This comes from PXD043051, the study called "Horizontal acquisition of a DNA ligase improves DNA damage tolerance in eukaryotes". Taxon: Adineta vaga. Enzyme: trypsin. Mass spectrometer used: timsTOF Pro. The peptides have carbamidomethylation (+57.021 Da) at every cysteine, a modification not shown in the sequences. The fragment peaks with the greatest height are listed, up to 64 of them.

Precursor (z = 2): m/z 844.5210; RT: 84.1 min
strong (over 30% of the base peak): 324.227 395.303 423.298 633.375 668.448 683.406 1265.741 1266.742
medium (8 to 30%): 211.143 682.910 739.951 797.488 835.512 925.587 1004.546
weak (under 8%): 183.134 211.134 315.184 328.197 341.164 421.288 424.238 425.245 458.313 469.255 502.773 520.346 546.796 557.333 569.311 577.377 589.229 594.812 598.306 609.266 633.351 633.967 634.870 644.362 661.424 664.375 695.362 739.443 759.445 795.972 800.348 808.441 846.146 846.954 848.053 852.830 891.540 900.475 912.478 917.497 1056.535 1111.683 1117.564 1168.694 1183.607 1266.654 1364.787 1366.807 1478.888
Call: PLLVPGWKEPIIIGR, 0.99
Calculated mass: 1687.0185 Da; Precursor mass error: +5.3 ppm; Cleavages seen: 9 of 14; Measured neutral mass: 1687.027 Da; Cleavage: one end was not made by the enzyme; Residues the ladder does not order: P1-L2, P10-I11, I12-R15
Fragment ions:
m/z 211.14: b2
m/z 315.18: int(WK)
m/z 324.23: b3
m/z 328.20: y3-NH3
m/z 341.16: int(PGW)
m/z 395.30: a4
m/z 423.30: b4
m/z 458.31: y4
m/z 469.26: int(PGWK)
m/z 520.35: b5
m/z 577.38: b6
m/z 633.38: y11 2+
m/z 668.45: y6
m/z 682.91: y12 2+
m/z 739.44: y13 2+
m/z 739.95: y13 2+ 13C
m/z 797.49: y7
m/z 835.51: prec-H2O 2+
m/z 891.54: b8
m/z 925.59: y8
m/z 1111.68: y9
m/z 1168.69: y10
m/z 1265.74: y11
m/z 1266.74: y11 13C
m/z 1364.79: y12